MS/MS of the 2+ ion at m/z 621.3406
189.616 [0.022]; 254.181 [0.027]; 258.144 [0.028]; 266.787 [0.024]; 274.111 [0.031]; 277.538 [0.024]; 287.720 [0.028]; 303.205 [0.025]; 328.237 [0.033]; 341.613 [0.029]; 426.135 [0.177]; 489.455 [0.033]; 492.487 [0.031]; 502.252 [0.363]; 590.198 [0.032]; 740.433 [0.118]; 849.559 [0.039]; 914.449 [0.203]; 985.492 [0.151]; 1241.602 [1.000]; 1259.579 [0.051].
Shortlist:
1) KKAPVTDPEEK: high, 90%
Modifications: none | Calculated monoisotopic mass: 1240.6663 Da | Precursor mass error: +0.3 ppm | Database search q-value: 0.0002 | From protein: Sister chromatid cohesion protein PDS5 homolog B (Pds5b, Q4VA53) | Observed mass: 1240.667 Da | Order not fixed by the main ion series: P4-D7, P8-K11
Peak assignments: y4 at 502.25, y8 at 914.45, y9 at 985.49, b3 at 328.24, b7 at 740.43, y2-H2O at 258.14

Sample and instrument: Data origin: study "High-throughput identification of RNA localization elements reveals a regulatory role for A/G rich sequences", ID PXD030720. Sampled organism(s): Mus musculus. Recorded for this sample: material: RNA pull-down eluate from differentiated neuronal cell lysate; extract: desthiobiotinylated RNA affinity purification. Digest: trypsin. The spectra were recorded on Q Exactive HF. Note that fragments of known charge are reported as if singly charged.